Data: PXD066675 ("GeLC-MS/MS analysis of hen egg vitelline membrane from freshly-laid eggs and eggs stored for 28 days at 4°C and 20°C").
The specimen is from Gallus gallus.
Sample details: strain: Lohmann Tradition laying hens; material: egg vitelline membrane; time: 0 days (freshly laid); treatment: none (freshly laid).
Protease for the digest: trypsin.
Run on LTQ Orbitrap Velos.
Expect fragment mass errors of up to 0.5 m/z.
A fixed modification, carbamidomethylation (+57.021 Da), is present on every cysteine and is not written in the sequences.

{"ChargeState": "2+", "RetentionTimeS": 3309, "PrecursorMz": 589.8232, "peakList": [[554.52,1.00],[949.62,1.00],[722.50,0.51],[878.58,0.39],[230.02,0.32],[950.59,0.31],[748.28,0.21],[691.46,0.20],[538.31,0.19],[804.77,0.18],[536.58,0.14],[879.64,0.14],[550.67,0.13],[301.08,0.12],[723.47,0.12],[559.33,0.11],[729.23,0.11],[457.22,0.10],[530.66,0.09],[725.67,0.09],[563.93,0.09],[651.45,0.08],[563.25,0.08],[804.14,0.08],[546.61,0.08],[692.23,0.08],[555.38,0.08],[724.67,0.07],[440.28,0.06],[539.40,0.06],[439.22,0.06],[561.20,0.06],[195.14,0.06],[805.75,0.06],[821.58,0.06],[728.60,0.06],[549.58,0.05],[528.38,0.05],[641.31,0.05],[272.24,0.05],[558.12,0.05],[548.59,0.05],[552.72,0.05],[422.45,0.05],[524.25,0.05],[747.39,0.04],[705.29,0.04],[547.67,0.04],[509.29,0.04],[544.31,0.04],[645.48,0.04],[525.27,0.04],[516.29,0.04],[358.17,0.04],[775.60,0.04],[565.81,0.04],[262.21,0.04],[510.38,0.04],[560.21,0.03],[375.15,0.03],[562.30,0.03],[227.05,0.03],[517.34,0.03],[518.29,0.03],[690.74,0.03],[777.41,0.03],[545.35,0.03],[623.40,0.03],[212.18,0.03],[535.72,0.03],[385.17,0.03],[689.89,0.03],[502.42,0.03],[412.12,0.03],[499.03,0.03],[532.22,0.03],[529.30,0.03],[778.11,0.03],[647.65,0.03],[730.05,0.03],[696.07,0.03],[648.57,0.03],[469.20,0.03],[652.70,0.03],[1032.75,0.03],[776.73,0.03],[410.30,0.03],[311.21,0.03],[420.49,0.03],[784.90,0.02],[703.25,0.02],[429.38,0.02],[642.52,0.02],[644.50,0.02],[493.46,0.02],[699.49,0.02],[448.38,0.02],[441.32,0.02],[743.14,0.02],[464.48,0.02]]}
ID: TQAGVAIYLDK - 0.99
PTMs: none; Calculated mass: 1177.6343 Da; Explained intensity: 42%; Backbone bonds with an ion: 8 of 10; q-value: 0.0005; Organism: Gallus gallus; Precursor neutral mass: 1177.632 Da
Peak assignments:
b2-H2O 212.18
b2 230.02
y2 262.21
b3 301.08
y3 375.15
b5-H2O 439.22
b5 457.22
b6 528.38
y4 538.31
b7-H2O 623.40
b7 641.31
y5 651.45
y6 722.50
y6 isotope 723.47
y7 821.58
y8 878.58
y8 isotope 879.64
y9 949.62
y9 isotope 950.59